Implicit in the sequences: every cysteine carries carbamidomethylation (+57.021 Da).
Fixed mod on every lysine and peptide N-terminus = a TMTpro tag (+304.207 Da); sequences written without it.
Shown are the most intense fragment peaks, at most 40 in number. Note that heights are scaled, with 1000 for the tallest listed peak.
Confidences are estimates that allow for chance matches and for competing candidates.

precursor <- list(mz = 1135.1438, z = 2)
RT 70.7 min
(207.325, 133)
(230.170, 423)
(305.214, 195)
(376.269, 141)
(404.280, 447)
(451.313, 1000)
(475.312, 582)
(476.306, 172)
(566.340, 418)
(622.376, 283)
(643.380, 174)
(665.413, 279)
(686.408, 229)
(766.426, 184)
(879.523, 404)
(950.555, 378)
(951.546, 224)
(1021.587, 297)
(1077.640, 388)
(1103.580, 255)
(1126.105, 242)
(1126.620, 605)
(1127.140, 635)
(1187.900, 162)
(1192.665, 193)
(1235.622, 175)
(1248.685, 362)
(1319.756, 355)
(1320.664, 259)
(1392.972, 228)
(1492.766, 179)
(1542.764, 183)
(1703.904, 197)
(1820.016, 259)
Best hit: VAFGSLAANGPTTLVDK
Confidence in the match: firm
Mods: only the fixed ones
Formula: C90[13C]14H171N21[15N]4O30
Monoisotopic mass: 2268.2975 Da
Precursor error: -10.8 ppm
Source protein: Nuclear pore complex protein Nup50 (NUP50, Q9UKX7)
Location: 111-127
Taxon: Homo sapiens
Precursor neutral mass: 2268.273 Da
Fragment ions: cleaved tag (305.214), b1 (404.280), y1 (451.313), b2 (475.312), y2 (566.340), b3 (622.376), y3 (665.413), b5 (766.426), b6 (879.523), b7 (950.555), b8 (1021.587), y7 (1077.640), p-17^2 (1126.620), b10 (1192.665), y9 (1248.685), y10 (1319.756)

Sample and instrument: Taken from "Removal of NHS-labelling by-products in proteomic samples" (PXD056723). Organisms in this study: Homo sapiens and Bos taurus. Experimental condition: strain: Expi293; material: cell line tryptic peptides; treatment: Tris quench. The protease used was trypsin. Instrument and fragmentation method: Orbitrap Ascend, HCD.